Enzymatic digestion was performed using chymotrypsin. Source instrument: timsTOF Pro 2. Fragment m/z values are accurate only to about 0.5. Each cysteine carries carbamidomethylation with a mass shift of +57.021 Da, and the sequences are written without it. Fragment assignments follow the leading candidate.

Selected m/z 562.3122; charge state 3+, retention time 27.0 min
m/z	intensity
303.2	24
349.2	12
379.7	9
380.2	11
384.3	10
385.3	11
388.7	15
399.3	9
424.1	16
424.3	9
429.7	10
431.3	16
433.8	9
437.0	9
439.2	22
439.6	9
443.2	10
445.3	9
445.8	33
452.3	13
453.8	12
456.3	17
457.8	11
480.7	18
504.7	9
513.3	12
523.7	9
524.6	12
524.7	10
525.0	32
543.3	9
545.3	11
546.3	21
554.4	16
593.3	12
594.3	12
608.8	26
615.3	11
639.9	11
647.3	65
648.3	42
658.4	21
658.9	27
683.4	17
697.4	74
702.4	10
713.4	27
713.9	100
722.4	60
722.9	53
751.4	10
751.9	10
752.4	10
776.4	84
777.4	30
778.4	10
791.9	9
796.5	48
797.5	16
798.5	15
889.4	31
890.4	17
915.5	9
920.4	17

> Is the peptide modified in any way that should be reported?
No modifications to list.

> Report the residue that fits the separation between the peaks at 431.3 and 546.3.
Taking the difference yields 115.0, in agreement with aspartate (D), residue mass 115.0.

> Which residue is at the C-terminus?
Phenylalanine (F)

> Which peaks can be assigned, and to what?
| m/z | ion |
|---|---|
| 303.2 | y2 +HF |
| 431.3 | y3 +K |
| 546.3 | y4 +D |
| 647.3 | y5 +T |
| 776.4 | y6 +E |
| 889.4 | y7 +L |
| 445.3 | y7^2 |
| 608.8 | y10^2 +IDV |
| 658.4 | y11^2 +V |
| 722.4 | y12^2 +Q |
| 525.0 | y13^3 +K |
| 697.4 | b6 |
| 349.2 | b6^2 |
| 796.5 | b7 +V |
| 452.3 | b4-17 |
| 554.4 | a5 |
| 777.4 | y6 13C |
| 797.5 | b7 13C |
| 890.4 | y7 13C |

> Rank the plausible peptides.
LKQVIDVLETDKHF - secure

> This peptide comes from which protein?
Nucleobindin-2 (NUCB2, P80303), residues 58 to 71.

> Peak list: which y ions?
y2, y3, y4, y5, y6, y7, y10, y11, y12 and y13.

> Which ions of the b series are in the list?
b6 and b7.